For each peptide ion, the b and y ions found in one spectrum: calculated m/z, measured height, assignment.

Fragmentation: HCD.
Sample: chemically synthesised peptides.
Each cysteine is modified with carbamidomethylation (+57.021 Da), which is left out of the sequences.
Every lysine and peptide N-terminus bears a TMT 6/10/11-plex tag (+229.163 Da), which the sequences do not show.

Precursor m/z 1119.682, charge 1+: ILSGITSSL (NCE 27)
- [343.25,40] b1
- [407.21,2] y4
- [456.34,50] b2
- [543.37,36] b3
- [600.39,32] b4
- [664.35,3] y7
- [713.48,100] b5
- [777.44,13] y8
- [814.52,56] b6
- [901.56,42] b7
- [988.59,38] b8

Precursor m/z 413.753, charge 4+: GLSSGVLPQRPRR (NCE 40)
- [175.12,92] y1
- [270.50,6] y6+++
- [287.19,100] b1
- [292.69,2] y4++
- [308.19,2] y7+++
- [356.72,2] y5++
- [400.28,69] b2
- [405.25,33] y6++
- [428.27,7] y3
- [461.79,17] y7++
- [487.31,34] b3
- [511.32,3] y8++
- [539.83,5] y9++
- [574.34,24] b4
- [583.35,5] y10++
- [631.36,63] b5
- [730.43,9] b6

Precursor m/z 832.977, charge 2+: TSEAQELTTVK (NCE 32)
- [331.22,32] b1
- [376.28,100] y1
- [418.25,15] b2
- [475.34,31] y2
- [547.29,54] b3
- [576.39,39] y3
- [618.33,35] b4
- [677.44,47] y4
- [746.39,35] b5
- [790.52,34] y5
- [875.43,62] b6
- [919.57,24] y6
- [988.51,41] b7
- [1047.62,19] y7
- [1089.56,27] b8
- [1118.66,24] y8
- [1190.61,16] b9
- [1247.70,8] y9
- [1289.68,14] b10
- [1334.74,20] y10

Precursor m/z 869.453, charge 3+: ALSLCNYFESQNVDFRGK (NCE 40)
- [295.20,3] y3++
- [301.21,84] b1
- [368.74,100] y4++
- [376.28,20] y1
- [414.29,49] b2
- [426.25,3] y5++
- [433.30,51] y2
- [475.78,2] y6++
- [501.32,73] b3
- [532.81,3] y7++
- [589.40,4] y3
- [596.84,3] y8++
- [614.41,43] b4
- [640.35,16] y9++
- [704.87,4] y10++
- [736.47,68] y4
- [774.44,33] b5
- [778.41,8] y11++
- [851.49,11] y5
- [859.94,5] y12++
- [888.48,59] b6
- [916.96,4] y13++
- [950.56,5] y6
- [996.98,5] y14++
- [1051.54,29] b7
- [1053.52,6] y15++
- [1064.60,10] y7
- [1087.53,1] b16++
- [1097.03,4] y16++
- [1192.66,5] y8
- [1198.61,10] b8
- [1279.70,18] y9
- [1327.66,7] b9
- [1408.74,11] y10
- [1414.69,3] b10
- [1542.75,2] b11
- [1555.81,11] y11
- [1832.91,2] y13
- [1992.94,2] y14

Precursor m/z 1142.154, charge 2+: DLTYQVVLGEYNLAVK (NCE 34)
- [345.20,37] b1
- [376.28,100] y1
- [458.28,29] b2
- [475.34,35] y2
- [546.38,40] y3
- [559.33,47] b3
- [722.39,33] b4
- [773.51,17] y5
- [850.45,86] b5
- [936.57,17] y6
- [949.52,78] b6
- [1048.59,54] b7
- [1122.64,43] y8
- [1161.67,38] b8
- [1235.72,55] y9
- [1334.79,27] y10
- [1347.74,17] b10
- [1433.86,19] y11
- [1510.80,14] b11